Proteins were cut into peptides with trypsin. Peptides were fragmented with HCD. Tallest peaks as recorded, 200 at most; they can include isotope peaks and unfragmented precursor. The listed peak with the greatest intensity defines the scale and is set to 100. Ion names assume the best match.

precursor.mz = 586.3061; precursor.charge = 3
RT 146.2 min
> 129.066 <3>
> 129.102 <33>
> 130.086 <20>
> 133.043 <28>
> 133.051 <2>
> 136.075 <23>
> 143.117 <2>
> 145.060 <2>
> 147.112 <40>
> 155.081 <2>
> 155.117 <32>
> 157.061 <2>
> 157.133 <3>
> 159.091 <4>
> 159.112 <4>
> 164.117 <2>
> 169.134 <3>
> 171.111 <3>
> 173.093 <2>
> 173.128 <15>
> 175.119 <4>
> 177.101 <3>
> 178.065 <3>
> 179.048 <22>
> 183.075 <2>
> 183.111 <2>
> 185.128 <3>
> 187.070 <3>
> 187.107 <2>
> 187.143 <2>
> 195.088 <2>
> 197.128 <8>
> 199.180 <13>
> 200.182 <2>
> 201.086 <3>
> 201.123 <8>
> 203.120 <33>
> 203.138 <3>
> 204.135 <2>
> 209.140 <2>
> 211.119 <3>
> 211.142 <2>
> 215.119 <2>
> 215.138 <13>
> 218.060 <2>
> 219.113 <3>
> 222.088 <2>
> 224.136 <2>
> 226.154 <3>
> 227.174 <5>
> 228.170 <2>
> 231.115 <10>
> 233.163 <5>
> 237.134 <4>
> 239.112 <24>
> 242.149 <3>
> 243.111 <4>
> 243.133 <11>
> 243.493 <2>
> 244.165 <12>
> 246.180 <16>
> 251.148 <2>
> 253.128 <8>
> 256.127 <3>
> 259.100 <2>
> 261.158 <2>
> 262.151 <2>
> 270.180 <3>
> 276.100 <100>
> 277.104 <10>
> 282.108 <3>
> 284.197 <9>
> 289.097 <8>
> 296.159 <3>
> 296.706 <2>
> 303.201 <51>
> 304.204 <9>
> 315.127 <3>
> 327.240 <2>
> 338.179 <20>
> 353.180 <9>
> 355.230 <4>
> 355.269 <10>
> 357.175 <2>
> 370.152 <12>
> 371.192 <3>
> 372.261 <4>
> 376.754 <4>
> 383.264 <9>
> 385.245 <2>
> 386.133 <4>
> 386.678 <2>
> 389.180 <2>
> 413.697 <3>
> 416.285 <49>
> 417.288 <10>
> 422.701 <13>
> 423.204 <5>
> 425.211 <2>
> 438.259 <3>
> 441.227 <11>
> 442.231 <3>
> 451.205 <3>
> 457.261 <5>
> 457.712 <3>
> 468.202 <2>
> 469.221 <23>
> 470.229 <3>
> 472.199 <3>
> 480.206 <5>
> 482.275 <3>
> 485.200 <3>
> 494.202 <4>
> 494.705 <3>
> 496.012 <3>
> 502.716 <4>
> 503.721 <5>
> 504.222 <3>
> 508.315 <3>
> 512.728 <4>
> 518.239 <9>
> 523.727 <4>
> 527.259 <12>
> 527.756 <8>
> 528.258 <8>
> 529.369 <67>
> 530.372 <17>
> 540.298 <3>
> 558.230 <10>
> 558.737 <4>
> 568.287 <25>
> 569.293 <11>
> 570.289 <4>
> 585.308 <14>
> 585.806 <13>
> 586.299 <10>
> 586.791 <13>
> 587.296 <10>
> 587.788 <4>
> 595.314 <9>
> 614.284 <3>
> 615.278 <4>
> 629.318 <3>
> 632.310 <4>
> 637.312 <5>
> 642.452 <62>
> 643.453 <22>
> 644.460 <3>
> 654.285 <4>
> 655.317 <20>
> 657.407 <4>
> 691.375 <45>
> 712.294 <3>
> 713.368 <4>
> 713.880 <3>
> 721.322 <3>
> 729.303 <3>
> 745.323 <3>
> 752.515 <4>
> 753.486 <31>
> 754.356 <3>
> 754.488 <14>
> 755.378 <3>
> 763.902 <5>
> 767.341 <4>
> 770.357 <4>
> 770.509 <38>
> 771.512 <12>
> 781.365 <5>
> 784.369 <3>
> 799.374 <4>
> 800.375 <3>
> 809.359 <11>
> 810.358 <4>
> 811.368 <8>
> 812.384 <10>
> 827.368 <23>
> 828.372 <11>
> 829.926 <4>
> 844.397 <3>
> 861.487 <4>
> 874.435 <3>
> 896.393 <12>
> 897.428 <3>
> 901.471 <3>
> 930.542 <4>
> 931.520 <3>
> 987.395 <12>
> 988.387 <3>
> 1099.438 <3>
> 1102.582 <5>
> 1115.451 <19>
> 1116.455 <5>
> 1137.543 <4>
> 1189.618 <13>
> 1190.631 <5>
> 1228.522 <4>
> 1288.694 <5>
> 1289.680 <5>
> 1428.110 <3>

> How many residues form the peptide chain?
16 residues.

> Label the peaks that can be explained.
{"147.112": "y1", "246.180": "y2", "303.201": "y3", "416.285": "y4", "529.369": "y5", "642.452": "y6", "770.509": "y7", "930.542": "y8", "1102.582": "y10", "1189.618": "y11", "595.314": "y11^2+", "1288.694": "y12", "713.368": "y13^2+", "763.902": "y14^2+", "231.115": "b2", "469.221": "b4", "568.287": "b5", "655.317": "b6", "770.357": "b7", "827.368": "b8", "987.395": "b9", "494.202": "b9^2+", "1115.451": "b10", "558.230": "b10^2+", "129.102": "y1-H2O", "130.086": "y1-NH3", "228.170": "y2-H2O", "753.486": "y7-NH3", "457.261": "y8-NH3^2+", "755.378": "y14-NH3^2+", "451.205": "b4-H2O", "637.312": "b6-H2O", "809.359": "b8-H2O", "485.200": "b9-H2O^2+", "203.120": "a2", "441.227": "a4", "540.298": "a5", "799.374": "a8", "143.117": "LG-CO internal", "159.112": "VS-CO internal", "171.111": "LG internal", "187.107": "VS internal", "199.180": "LL-CO internal", "209.140": "HV-CO internal", "211.119": "TH-CO internal", "218.060": "GC(cam) internal", "227.174": "LL internal", "237.134": "HV internal", "239.112": "TH internal", "242.149": "QL internal", "270.180": "LGV internal", "284.197": "LLG internal", "289.097": "C(cam)Q internal", "338.179": "THV internal", "355.230": "QLL internal", "370.152": "MTH internal", "383.264": "LLGV internal", "425.211": "THVS internal", "133.043": "immonium C(cam)", "200.182": "LL-CO internal 13C", "304.204": "y3 13C", "417.288": "y4 13C", "442.231": "a4 13C", "494.705": "b9^2+ 13C", "530.372": "y5 13C", "558.737": "b10^2+ 13C", "569.293": "b5 13C", "643.453": "y6 13C", "644.460": "y6 13C2", "754.488": "y7-NH3 13C", "771.512": "y7 13C", "800.375": "a8 13C", "810.358": "b8-H2O 13C", "828.372": "b8 13C", "1116.455": "b10 13C", "1190.631": "y11 13C"}

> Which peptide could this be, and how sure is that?
VMTHVSN(deam)GC(cam)QLLLGVK (prob. 0.99)

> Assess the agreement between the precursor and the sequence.
Using the theoretical m/z of 586.3077, one obtains an error of -2.7 ppm.

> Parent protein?
Transcription factor JunB (JUNB, P17275), residues 328 to 343.